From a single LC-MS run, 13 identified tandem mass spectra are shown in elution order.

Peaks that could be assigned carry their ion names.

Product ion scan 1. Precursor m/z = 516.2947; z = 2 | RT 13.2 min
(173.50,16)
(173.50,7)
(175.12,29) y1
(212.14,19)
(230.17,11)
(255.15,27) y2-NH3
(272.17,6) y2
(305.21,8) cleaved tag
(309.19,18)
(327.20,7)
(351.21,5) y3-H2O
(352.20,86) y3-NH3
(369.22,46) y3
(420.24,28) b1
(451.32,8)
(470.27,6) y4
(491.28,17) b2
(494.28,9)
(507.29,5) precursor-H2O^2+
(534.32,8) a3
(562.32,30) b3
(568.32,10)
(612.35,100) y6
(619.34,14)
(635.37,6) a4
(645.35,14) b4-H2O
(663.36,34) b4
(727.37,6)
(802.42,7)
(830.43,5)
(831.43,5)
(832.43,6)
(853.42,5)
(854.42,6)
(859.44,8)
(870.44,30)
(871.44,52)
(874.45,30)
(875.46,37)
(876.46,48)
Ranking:
1. [+304.2071]-DAATPPR | 0.99

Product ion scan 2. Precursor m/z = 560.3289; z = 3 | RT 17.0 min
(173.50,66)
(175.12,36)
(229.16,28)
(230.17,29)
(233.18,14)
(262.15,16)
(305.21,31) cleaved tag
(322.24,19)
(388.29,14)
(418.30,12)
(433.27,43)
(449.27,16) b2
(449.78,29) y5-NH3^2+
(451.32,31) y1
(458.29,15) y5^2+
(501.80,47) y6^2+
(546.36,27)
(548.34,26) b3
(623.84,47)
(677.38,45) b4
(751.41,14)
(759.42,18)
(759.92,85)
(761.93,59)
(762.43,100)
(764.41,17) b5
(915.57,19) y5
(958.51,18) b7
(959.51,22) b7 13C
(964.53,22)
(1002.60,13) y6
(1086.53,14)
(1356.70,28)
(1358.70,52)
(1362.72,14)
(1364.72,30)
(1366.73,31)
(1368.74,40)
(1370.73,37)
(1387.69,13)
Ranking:
1. [+304.2071]-GSVESPPNRK[+304.2071] | 0.99

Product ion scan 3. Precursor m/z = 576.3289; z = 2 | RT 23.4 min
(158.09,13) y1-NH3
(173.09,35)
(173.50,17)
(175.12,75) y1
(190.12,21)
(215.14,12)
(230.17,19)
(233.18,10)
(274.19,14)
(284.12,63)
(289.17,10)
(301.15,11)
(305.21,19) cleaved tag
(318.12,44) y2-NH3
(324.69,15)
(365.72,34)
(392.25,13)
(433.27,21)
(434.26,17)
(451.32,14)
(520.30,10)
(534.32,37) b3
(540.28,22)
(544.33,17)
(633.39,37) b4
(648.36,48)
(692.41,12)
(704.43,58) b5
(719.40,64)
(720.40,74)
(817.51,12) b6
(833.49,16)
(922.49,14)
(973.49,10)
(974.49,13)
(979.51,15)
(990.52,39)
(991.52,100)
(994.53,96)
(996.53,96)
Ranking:
1. [+304.2071]-GTAVAIC[+57.0215]R | 0.99

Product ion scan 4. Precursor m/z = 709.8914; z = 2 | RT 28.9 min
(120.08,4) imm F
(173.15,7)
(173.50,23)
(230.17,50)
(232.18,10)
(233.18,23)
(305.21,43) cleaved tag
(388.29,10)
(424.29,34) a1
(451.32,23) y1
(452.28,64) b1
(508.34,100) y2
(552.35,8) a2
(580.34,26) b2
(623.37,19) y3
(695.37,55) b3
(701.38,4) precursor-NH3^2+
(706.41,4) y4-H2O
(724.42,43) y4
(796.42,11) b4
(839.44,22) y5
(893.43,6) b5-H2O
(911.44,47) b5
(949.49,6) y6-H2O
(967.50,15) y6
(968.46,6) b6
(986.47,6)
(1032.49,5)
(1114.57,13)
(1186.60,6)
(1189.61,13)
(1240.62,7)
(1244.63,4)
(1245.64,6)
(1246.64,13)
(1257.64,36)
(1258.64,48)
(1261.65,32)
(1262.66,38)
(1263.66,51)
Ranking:
1. [+304.2071]-FQDTDGK[+304.2071] | 0.99

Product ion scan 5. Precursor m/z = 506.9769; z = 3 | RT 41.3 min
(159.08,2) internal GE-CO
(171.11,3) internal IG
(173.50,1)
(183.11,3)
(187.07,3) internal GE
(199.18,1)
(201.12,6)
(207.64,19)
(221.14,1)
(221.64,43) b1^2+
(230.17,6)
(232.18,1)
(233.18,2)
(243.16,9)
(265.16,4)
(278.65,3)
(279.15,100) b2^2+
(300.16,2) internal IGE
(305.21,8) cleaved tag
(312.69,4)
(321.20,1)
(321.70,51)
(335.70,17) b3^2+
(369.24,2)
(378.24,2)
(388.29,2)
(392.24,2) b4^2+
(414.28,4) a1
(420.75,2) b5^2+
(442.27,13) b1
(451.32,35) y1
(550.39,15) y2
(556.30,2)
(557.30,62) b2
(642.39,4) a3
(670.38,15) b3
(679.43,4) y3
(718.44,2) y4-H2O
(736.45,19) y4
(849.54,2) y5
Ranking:
1. [+304.2071]-HDIIGEVK[+304.2071] | 0.99

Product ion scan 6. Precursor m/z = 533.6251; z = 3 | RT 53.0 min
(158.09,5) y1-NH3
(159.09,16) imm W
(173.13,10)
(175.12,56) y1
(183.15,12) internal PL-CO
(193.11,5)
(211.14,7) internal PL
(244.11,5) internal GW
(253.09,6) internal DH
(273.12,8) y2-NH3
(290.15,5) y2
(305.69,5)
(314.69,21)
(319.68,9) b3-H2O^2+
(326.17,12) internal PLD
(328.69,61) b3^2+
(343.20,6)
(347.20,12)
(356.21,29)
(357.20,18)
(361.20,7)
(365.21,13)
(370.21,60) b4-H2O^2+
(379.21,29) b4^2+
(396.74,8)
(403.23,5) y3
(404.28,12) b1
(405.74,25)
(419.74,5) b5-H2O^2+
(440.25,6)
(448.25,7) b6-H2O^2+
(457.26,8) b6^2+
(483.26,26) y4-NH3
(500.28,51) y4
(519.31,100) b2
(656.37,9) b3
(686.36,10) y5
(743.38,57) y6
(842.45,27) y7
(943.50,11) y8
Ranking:
1. [+304.2071]-VDHTVGWPLDR | 0.99

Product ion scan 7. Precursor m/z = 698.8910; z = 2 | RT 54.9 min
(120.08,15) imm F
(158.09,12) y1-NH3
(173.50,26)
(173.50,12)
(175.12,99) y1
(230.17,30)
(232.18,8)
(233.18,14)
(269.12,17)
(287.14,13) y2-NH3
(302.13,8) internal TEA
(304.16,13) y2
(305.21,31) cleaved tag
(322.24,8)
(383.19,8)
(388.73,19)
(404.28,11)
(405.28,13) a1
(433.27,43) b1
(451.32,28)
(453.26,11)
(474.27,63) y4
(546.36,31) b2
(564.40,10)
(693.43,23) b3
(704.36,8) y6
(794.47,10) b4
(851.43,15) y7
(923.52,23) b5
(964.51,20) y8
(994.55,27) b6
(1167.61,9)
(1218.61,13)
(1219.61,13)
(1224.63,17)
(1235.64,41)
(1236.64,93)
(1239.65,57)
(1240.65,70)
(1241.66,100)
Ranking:
1. [+304.2071]-QLFTEAVER | 0.99

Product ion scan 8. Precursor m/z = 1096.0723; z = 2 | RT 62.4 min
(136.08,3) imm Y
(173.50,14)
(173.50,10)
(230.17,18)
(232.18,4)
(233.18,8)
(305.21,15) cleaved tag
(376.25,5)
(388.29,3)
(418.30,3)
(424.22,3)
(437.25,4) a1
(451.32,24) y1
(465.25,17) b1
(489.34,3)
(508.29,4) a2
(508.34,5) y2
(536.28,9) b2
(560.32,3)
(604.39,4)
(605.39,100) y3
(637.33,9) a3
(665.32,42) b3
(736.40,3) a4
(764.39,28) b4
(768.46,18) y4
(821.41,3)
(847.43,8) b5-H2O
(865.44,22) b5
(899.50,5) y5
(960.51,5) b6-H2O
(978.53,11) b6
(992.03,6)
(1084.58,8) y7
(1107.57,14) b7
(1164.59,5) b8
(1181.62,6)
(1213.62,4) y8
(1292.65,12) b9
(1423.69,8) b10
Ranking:
1. [+304.2071]-C[+57.0215]AEVTLEGQMYPGK[+304.2071] | 0.99

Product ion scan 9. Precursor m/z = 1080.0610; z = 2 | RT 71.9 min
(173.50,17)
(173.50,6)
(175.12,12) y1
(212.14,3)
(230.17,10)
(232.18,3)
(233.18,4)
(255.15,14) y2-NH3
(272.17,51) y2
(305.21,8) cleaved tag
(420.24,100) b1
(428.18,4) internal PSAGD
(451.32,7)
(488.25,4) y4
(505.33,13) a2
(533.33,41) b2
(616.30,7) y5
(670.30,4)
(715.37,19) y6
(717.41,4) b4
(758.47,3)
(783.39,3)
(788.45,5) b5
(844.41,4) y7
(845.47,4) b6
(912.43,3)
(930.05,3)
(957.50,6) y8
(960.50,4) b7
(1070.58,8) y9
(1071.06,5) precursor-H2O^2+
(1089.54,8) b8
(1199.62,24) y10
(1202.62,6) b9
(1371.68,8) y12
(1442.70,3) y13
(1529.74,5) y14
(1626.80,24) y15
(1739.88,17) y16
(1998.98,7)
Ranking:
1. [+304.2071]-DLPSAGDEILEVQSEPR | 0.99

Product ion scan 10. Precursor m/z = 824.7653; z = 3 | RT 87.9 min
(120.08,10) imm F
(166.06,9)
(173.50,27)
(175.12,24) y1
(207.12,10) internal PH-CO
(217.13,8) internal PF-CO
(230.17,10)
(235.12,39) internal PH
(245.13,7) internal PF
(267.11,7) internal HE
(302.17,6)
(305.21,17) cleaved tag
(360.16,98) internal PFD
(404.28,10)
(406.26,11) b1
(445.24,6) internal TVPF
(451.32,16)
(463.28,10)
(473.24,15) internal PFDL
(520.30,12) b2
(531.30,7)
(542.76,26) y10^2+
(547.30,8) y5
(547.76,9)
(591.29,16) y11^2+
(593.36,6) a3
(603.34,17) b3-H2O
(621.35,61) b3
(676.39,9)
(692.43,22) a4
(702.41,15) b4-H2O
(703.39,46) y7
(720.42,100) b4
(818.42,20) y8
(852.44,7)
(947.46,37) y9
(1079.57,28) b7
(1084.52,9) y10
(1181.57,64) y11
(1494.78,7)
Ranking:
1. [+304.2071]-TNTVPFDLVPHEDGVAMAVR | 0.99

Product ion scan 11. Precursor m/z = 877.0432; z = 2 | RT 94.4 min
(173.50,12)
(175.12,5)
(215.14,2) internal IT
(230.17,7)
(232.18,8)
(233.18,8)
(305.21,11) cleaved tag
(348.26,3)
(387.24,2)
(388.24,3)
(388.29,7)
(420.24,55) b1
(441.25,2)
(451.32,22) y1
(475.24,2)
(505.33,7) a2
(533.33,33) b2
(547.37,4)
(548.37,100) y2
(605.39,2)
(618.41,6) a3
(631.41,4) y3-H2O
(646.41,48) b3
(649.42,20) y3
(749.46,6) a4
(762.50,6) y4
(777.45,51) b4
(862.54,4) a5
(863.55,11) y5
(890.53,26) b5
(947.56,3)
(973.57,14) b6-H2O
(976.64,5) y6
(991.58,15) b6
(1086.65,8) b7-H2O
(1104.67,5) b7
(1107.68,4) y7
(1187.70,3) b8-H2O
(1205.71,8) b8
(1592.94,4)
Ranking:
1. [+304.2071]-DILMITLTPK[+304.2071] | 0.99

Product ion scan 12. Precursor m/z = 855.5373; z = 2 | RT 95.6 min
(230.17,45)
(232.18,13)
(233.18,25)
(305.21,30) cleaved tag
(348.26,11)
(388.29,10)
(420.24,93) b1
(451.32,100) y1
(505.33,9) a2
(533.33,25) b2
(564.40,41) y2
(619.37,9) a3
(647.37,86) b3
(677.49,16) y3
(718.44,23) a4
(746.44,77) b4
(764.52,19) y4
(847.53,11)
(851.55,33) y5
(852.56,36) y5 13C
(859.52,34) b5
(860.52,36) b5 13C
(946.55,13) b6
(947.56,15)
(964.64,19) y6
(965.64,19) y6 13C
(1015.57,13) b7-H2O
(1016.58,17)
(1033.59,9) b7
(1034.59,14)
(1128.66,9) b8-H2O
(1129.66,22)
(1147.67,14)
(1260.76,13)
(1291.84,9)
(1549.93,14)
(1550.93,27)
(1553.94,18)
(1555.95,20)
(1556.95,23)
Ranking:
1. [+304.2071]-DLNVISSLLK[+304.2071] | 0.99

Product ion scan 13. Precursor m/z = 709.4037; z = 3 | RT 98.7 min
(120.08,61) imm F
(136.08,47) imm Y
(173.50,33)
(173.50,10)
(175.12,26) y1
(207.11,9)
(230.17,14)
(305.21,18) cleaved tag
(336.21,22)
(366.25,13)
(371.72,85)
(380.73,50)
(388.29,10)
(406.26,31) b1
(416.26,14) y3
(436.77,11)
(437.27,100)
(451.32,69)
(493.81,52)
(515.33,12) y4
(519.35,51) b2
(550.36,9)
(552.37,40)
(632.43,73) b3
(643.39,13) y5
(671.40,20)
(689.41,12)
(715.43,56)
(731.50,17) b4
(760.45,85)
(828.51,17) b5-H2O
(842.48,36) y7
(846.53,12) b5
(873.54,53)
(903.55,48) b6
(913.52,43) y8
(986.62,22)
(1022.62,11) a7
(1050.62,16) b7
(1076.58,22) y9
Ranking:
1. [+304.2071]-TLLVDGFYAAQQVLQR | 0.99

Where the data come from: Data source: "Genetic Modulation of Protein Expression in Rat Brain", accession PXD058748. Sample source (organism): Rattus norvegicus. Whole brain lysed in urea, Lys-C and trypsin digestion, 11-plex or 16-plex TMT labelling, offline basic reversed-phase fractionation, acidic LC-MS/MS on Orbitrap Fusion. Sample conditions: material: whole brain. Digestion: trypsin. Precursors were fragmented using HCD; instrument: Orbitrap Fusion.